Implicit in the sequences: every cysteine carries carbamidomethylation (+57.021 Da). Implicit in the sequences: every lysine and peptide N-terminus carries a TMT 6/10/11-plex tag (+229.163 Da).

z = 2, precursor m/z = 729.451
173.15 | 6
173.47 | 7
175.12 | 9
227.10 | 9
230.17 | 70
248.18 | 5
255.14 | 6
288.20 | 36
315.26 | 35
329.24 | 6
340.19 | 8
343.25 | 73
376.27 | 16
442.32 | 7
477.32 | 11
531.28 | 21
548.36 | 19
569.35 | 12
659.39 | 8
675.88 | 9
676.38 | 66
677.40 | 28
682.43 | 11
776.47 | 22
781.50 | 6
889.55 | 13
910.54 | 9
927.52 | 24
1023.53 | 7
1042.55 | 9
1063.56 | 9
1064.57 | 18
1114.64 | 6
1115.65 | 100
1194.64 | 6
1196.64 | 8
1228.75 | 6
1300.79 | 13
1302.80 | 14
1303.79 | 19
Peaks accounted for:
- y8, 1115.65
- b1, 343.25
- tag ion, 230.17
- a1, 315.26
- y4, 677.40
- y5, 776.47
- y3, 548.36
- y1, 376.27
- y6, 889.55
- b3, 569.35
- y2, 477.32
- b4, 682.43
- b6, 910.54
- int. PE, 227.10
- int. PEI, 340.19
- y4-H2O, 659.39
- b5, 781.50
First choice: LPEIVEATK
Confidence in the match: high
Modified residues: only the fixed ones
Chemical formula: C61[13C]8H118N12[15N]2O19
Backbone bonds with an ion: 7 of 8
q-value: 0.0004
From protein: D-lactate dehydrogenase (cytochrome) (CTHT_0073400, G0SHU4)
Position in protein: 492-500
Protein's organism: Chaetomium thermophilum
Observed mass: 1456.887 Da

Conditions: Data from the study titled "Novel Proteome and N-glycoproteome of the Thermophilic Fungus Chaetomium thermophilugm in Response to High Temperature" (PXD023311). The sample under study is from Thermochaetoides thermophila. The sample: strain: CGMCC 3.17990; material: mycelium; medium: CCM medium; time: 3 days growth; temperature: 30, 50 and 55 °C mixed in one TMT set; fraction: 2. The digesting enzyme was trypsin. The fragmentation method was HCD, and the measurements were made on Q Exactive Plus.